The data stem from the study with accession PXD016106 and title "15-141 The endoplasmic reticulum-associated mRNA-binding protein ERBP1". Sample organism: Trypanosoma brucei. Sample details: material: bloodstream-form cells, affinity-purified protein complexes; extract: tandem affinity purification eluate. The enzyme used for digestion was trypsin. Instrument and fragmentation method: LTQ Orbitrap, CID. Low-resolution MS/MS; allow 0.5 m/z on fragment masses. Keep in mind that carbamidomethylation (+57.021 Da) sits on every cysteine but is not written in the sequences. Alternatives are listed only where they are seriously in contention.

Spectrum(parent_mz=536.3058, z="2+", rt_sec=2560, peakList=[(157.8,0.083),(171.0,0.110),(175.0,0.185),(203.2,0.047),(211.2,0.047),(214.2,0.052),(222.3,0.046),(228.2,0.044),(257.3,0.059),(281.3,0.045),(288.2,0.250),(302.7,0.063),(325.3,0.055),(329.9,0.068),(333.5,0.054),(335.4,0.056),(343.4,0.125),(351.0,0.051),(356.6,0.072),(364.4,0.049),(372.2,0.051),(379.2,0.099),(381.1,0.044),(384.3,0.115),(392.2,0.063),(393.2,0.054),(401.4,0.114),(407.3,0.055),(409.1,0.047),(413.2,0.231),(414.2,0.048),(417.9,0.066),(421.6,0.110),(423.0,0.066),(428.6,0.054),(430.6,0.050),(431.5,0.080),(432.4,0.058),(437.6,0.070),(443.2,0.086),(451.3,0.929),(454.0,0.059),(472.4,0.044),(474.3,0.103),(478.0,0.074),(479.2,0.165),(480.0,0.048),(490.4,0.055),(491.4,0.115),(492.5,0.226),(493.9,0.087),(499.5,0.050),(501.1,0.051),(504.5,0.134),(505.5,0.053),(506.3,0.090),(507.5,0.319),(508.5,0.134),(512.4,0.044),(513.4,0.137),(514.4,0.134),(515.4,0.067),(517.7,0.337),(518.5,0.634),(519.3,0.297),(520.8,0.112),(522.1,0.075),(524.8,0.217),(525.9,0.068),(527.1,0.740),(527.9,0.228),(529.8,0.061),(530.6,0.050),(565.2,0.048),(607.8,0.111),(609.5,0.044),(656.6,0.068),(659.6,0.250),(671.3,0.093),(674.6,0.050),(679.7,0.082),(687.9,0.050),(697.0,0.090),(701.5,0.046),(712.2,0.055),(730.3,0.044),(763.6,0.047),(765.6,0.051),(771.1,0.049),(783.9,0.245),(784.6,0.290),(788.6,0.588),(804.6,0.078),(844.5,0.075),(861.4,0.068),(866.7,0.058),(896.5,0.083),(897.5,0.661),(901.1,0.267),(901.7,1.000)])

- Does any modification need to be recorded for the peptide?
  No modification to report.

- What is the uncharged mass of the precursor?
  First m/z − 1.00728, then × 2: 1070.597 Da.

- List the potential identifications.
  {"AVIEEELLR": "99%"}

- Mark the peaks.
  171.0 (b2) | 175.0 (y1) | 288.2 (y2) | 384.3 (y3-17) | 401.4 (y3) | 413.2 (b4) | 414.2 (b4+i) | 451.3 (y7^2) | 513.4 (y4-17) | 527.1 (precursor-18^2) | 671.3 (b6) | 788.6 (y6) | 897.5 (b8) | 901.7 (y7)

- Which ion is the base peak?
  At m/z 901.7: y7, corresponding to the last 7 residues (IEEELLR), charge 1+.

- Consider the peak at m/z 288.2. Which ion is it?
  The m/z 288.2 peak is y2, meaning the last 2 residues (LR), charge 1+.

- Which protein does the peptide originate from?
  ATP-dependent DEAD/H RNA helicase, putative (Tb03.48O8.220, Q582X2), residues 116 to 124.

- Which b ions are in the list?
  b2, b4, b6 and b8.